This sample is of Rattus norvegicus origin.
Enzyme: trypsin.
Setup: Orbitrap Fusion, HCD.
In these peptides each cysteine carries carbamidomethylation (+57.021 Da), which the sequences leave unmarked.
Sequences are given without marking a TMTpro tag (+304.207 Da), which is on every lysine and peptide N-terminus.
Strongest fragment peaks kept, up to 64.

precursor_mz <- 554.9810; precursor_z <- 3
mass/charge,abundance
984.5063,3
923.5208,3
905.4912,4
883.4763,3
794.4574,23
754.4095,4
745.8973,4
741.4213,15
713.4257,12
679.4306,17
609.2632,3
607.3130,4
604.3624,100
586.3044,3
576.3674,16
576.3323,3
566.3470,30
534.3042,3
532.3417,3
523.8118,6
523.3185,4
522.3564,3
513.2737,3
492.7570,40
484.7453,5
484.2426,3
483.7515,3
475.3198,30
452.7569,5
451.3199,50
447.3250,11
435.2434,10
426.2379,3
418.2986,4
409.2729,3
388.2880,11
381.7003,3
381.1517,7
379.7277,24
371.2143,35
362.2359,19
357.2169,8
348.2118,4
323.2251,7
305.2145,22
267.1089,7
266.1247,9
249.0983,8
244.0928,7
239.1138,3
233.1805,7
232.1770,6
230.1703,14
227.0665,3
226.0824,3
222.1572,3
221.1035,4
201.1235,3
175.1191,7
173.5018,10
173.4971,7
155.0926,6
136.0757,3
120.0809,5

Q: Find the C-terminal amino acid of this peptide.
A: Lysine, K.

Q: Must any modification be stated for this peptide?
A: No, none.

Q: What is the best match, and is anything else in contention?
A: {"GLEHQDLDK": "high"}

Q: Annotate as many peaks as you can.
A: 451.3199 [y1], 566.3470 [y2], 679.4306 [y3], 794.4574 [y4], 362.2359 [b1], 475.3198 [b2], 604.3624 [b3], 741.4213 [b4], 371.2143 [b4 2+], 435.2434 [b5 2+], 984.5063 [b6], 492.7570 [b6 2+], 905.4912 [y5-NH3], 452.7569 [y5-H2O 2+], 586.3044 [y7-NH3 2+], 426.2379 [b5-H2O 2+], 483.7515 [b6-H2O 2+], 484.2426 [b6-NH3 2+], 447.3250 [a2], 576.3674 [a3], 713.4257 [a4], 239.1138 [int EH-CO], 244.0928 [int QD], 249.0983 [int EH-H2O], 266.1247 [int HQ], 267.1089 [int EH], 381.1517 [int HQD], 305.2145 [intact tag]